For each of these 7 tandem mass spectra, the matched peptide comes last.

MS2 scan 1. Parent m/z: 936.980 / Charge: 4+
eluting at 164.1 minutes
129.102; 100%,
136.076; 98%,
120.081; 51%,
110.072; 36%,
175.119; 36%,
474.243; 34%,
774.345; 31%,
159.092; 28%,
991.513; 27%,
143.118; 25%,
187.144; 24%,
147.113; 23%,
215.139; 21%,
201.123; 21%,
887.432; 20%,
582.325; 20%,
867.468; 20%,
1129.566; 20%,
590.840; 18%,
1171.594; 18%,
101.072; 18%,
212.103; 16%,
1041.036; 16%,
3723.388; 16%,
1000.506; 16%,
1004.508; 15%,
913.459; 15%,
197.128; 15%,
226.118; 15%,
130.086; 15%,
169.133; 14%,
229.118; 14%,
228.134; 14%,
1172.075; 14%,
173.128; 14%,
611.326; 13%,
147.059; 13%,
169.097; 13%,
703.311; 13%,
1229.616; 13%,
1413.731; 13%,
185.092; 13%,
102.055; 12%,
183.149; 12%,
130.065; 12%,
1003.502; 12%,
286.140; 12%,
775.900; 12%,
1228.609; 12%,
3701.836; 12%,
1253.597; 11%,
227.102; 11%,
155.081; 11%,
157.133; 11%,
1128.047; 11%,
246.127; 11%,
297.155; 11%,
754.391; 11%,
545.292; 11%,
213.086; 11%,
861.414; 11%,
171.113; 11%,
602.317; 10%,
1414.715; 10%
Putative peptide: (carb)-AKGIAIGIDLGTTYSC(cam)VGVFQHGKVEIIANDQGNR
Confidence: strong
Modifications: carbamylation on the N-terminus and carbamidomethylation on C16 | Explained intensity: 42% | Order not shown by the fragments: A1-C16, G18-V19, F20-Q21, G23-K24, N30-D31, Q32-N34
Peak annotations:
101.072,imm. Q
102.055,imm. E
110.072,imm. H
120.081,imm. F
136.076,imm. Y
175.119,y1
226.118,b2-NH3
286.140,int GID
474.243,y4
703.311,y6
774.345,y7
775.900,y14^2
887.432,y8
913.459,y16^2
991.513,y18^2
1000.506,y9
1041.036,y19^2
1129.566,y10
1228.609,y11
1229.616,y11+i
1413.731,y13

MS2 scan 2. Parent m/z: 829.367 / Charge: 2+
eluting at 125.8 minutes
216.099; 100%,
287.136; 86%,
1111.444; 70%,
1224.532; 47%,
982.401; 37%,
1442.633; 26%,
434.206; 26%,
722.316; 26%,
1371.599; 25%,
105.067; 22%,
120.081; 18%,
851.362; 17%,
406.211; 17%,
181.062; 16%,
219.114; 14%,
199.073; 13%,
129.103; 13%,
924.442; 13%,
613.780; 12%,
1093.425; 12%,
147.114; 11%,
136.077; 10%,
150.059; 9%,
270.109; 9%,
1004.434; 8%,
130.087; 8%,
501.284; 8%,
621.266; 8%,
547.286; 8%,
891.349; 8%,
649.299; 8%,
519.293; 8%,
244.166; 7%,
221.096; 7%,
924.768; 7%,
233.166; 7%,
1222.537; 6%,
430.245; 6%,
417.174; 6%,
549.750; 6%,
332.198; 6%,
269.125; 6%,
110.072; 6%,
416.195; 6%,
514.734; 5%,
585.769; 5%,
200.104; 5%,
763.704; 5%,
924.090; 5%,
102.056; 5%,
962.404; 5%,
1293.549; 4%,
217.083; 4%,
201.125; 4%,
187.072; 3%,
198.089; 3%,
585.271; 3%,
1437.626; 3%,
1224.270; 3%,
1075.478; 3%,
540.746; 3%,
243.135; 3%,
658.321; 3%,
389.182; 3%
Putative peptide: SQAFIEMETREDAM
Confidence: very strong
Modifications: none | Explained intensity: 73% | Order not shown by the fragments: S1-Q2, R10-D12
Peak annotations:
102.056,imm. E
120.081,imm. F
150.059,y1
187.072,int DA
198.089,b2-H2O
199.073,b2-NH3
200.104,int QA
216.099,b2
219.114,int AF
221.096,y2
243.135,int IE
269.125,b3-H2O
270.109,b3-NH3
287.136,b3
332.198,int AFI
406.211,a4
416.195,b4-H2O
417.174,b4-NH3
434.206,b4
519.293,a5
547.286,b5
621.266,y5
658.321,b6-H2O
722.316,y6
851.362,y7
982.401,y8
1093.425,y9-H2O
1111.444,y9
1224.532,y10
1371.599,y11
1437.626,b12
1442.633,y12

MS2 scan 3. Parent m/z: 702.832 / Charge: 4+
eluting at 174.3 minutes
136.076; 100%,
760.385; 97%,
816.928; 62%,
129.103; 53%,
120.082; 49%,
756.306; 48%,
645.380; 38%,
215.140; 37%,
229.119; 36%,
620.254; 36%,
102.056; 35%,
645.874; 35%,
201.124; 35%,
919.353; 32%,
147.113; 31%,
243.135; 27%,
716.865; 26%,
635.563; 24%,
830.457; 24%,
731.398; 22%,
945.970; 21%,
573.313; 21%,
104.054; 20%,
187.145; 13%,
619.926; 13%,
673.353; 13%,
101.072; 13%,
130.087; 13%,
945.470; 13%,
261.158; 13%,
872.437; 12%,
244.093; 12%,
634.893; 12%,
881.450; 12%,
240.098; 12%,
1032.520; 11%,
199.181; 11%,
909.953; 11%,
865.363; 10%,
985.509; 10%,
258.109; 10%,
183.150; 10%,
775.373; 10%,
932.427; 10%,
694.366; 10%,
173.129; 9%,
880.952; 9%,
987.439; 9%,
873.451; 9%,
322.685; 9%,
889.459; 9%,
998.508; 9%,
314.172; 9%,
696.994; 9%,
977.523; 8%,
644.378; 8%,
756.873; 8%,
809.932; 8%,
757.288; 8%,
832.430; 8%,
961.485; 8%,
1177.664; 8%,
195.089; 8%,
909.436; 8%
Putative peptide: GHMVSDEYEQLSSEALEAARIC(cam)ANK
Confidence: very strong
Modifications: carbamidomethylation on C22 | Explained intensity: 61% | Order not shown by the fragments: G1-H2, M3-E7, E14-A15, E17-A18, A19-A23
Peak annotations:
101.072,imm. Q
102.056,imm. E
104.054,imm. M
129.103,y1-H2O
130.087,y1-NH3
136.076,imm. Y
147.113,y1
173.129,int LS-CO
195.089,b2
201.124,int LS
215.140,int LE-CO
240.098,int EQ-H2O
243.135,int LE
258.109,int EQ
261.158,y2
314.172,int EAL
573.313,y10^2
673.353,y12^2
716.865,y13^2
756.306,b7
760.385,y14^2
816.928,y15^2
832.430,y7
872.437,y16-NH3^2
880.952,y16^2
881.450,y16^2+i
919.353,b8
945.470,y17^2
945.970,y17^2+i
1032.520,y9

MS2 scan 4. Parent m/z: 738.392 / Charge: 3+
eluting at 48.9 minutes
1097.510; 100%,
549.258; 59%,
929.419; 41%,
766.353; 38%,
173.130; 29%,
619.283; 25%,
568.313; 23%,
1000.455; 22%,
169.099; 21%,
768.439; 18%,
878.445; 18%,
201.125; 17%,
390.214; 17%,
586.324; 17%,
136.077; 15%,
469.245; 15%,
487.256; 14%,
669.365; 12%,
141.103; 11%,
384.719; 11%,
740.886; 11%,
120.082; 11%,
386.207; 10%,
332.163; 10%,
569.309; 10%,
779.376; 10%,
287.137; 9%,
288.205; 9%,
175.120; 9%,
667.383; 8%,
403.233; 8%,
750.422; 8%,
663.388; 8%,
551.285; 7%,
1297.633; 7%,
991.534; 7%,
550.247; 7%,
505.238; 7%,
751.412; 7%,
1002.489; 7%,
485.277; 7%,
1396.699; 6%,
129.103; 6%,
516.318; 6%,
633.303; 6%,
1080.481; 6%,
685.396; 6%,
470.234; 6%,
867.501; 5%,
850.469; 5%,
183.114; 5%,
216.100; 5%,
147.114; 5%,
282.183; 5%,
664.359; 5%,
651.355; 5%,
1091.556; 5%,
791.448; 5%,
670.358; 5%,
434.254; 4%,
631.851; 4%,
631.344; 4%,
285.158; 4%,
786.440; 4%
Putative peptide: (carb)-QPVKHAVITVPAYFNDSQR
Confidence: very strong
Modifications: carbamylation on the N-terminus | Explained intensity: 56% | Order not shown by the fragments: Q1-I8, T9-V10, S17-Q18
Peak annotations:
120.082,imm. F
136.077,imm. Y
141.103,int PA-CO
169.099,int PA
173.130,int TV-CO
175.120,y1
183.114,int TV-H2O
201.125,int TV
216.100,int SQ
332.163,int PAY
390.214,y3
505.238,y4
549.258,y9^2
619.283,y5
766.353,y6
929.419,y7
1000.455,y8
1080.481,y9-NH3
1097.510,y9
1297.633,y11

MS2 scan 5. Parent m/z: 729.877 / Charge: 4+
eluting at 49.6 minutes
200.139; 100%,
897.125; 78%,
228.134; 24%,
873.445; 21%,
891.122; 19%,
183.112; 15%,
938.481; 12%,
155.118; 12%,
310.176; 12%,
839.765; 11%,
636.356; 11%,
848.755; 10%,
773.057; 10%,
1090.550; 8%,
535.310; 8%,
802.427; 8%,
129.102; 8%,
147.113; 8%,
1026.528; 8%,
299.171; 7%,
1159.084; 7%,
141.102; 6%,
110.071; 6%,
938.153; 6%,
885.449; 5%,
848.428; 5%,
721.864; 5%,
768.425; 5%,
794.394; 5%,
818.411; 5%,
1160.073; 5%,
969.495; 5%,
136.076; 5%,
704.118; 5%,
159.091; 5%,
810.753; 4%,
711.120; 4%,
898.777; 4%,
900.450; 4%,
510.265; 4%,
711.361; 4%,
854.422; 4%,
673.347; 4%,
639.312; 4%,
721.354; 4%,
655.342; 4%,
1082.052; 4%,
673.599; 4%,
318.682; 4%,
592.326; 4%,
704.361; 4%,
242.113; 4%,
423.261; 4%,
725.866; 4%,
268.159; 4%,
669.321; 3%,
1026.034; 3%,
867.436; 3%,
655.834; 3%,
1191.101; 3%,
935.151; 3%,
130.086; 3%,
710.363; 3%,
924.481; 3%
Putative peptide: (carb)-AIATSLHEIC(cam)SKIMAERKNAKALAC(cam)S
Confidence: strong
Modifications: carbamylation on the N-terminus, carbamidomethylation on C10 and carbamidomethylation on C25 | Explained intensity: 52% | Order not shown by the fragments: A1-I2, C10-S26
Peak annotations:
110.071,imm. H
200.139,a2
228.134,b2
299.171,b3
725.866,b13-NH3^2
773.057,y20^3
810.753,y21^3
839.765,y22^3
848.428,b8-H2O
873.445,y23^3
897.125,y24^3
969.495,y17^2
1026.034,y18^2
1026.528,y18^2+i
1090.550,y19^2
1159.084,y20^2

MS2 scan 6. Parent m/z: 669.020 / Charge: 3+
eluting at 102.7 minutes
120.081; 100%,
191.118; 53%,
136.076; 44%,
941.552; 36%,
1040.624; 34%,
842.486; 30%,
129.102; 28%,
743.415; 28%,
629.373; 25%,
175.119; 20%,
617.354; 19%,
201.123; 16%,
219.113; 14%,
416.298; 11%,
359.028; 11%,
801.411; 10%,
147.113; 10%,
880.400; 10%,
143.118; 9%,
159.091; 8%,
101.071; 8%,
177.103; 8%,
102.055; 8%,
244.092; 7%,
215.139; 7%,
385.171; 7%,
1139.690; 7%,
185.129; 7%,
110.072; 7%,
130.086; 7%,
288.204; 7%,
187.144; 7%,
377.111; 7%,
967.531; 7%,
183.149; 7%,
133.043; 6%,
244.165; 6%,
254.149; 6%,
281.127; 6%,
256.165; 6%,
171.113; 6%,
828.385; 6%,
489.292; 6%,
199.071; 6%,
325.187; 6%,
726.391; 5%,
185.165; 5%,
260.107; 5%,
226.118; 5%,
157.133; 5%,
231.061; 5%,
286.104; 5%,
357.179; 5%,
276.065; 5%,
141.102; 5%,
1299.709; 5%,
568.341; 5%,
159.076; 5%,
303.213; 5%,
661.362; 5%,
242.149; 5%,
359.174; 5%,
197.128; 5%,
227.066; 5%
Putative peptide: AFGTLTDC(cam)VVVVNPQTKR
Confidence: very strong
Modifications: carbamidomethylation on C8 | Explained intensity: 55% | Order not shown by the fragments: A1-F2, G3-D7, P14-T16
Peak annotations:
101.071,imm. Q
120.081,imm. F
133.043,imm. C(cam)
159.076,int GT
175.119,y1
187.144,int TL-CO
191.118,a2
197.128,int TL-H2O
215.139,int TL
219.113,b2
226.118,int PQ
260.107,int C(cam)V
276.065,int DC(cam)
303.213,y2
359.174,b4-H2O
377.111,int TDC(cam)
629.373,y5
726.391,y6-NH3
743.415,y6
842.486,y7
941.552,y8
1040.624,y9
1139.690,y10
1299.709,y11

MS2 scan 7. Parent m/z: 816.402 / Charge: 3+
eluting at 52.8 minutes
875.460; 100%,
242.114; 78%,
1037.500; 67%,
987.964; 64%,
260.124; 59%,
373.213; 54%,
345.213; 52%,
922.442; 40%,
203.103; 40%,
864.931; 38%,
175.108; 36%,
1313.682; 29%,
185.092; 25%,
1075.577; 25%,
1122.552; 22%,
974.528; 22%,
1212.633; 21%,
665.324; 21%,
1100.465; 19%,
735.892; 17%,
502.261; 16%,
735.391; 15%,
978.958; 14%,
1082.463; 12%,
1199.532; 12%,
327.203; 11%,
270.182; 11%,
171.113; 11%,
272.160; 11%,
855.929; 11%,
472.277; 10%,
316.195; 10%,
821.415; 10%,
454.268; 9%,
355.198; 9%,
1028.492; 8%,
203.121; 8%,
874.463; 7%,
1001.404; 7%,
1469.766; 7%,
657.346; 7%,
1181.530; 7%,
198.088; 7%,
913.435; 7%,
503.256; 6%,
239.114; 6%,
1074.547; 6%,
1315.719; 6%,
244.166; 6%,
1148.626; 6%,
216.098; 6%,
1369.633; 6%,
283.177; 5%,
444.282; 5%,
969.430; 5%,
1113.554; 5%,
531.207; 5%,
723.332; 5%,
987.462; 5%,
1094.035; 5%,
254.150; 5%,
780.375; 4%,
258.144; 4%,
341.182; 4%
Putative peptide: TTGIVMDSGDGVTHTVPIYEGNAL
Confidence: strong
Modifications: none | Explained intensity: 43% | Order not shown by the fragments: M6-D10, G11-Y19, G21-L24
Peak annotations:
175.108,a2
185.092,b2-H2O
203.103,b2
242.114,b3-H2O
254.150,int TGI-H2O
258.144,int GVT
260.124,b3
270.182,int GIV
272.160,int TGI
345.213,a4
355.198,b4-H2O
373.213,b4
444.282,a5
454.268,b5-H2O
472.277,b5
503.256,y5
735.892,y14^2
1028.492,b20-H2O^2
1037.500,b20^2

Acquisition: Taxonomy: Homo sapiens. Tandem mass spectra were obtained by HCD.